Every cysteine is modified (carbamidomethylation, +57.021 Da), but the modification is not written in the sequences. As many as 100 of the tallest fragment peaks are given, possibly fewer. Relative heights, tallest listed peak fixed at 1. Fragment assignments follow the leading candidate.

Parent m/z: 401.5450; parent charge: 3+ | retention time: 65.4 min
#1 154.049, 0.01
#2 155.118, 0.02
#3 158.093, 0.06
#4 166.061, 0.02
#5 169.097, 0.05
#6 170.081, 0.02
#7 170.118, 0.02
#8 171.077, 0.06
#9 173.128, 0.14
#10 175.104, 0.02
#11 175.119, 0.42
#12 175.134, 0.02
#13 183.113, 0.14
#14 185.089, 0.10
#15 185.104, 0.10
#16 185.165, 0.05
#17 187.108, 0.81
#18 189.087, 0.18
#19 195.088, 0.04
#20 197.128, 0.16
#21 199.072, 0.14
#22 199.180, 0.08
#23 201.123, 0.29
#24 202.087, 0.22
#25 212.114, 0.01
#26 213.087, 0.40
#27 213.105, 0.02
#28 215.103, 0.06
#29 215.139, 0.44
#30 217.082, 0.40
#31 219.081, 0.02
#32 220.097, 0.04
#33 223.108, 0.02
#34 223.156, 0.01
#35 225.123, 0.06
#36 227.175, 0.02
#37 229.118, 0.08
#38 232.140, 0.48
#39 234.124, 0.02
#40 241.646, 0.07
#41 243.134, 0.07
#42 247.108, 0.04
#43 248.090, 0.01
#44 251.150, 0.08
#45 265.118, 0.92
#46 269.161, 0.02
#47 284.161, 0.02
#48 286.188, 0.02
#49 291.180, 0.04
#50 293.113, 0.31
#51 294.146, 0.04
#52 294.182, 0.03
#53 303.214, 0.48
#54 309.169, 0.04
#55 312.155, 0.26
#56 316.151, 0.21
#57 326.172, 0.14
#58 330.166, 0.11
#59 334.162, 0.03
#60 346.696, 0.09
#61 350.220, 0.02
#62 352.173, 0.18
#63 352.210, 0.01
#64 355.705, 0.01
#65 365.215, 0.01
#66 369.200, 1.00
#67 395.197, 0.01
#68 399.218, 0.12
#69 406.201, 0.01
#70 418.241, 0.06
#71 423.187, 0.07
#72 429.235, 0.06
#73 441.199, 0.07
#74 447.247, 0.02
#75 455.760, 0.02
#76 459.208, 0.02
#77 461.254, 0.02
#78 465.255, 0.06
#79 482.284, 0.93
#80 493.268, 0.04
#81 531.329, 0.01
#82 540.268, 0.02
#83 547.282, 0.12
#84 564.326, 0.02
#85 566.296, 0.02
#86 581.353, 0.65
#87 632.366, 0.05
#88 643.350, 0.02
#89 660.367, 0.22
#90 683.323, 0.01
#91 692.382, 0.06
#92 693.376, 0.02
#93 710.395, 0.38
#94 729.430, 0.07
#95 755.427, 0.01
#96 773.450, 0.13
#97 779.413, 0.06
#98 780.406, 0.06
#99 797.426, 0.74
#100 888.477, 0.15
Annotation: 175.119 = y1; 232.140 = y2; 369.200 = y3; 185.104 = y3++; 482.284 = y4; 241.646 = y4++; 581.353 = y5; 291.180 = y5++; 710.395 = y6; 355.705 = y6++; 797.426 = y7; 399.218 = y7++; 455.760 = y8++; 293.113 = b2; 406.201 = b3; 158.093 = y1-NH3; 352.173 = y3-NH3; 465.255 = y4-NH3; 564.326 = y5-NH3; 692.382 = y6-H2O; 346.696 = y6-H2O++; 779.413 = y7-H2O; 780.406 = y7-NH3; 447.247 = y8-NH3++; 265.118 = a2; 173.128 = int(LS-CO); 183.113 = int(LS-H2O); 189.087 = int(SE-CO); 195.088 = int(HG); 199.072 = int(SE-H2O); 201.123 = int(LS); 215.139 = int(EL-CO); 217.082 = int(SE); 223.156 = int(IH-CO); 225.123 = int(EL-H2O); 229.118 = int(EV); 243.134 = int(EL); 251.150 = int(IH); 312.155 = int(ELS-H2O); 316.151 = int(SEV); 330.166 = int(ELS); 350.220 = int(VIH); 429.235 = int(LSEV); 459.208 = int(ELSE)
Call: YELSEVIHGR
P(correct): 0.99
Next best: -
Modifications: none; Monoisotopic mass: 1201.6091 Da; Error: +3.3 ppm

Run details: enzyme=trypsin. Spectra from Q Exactive.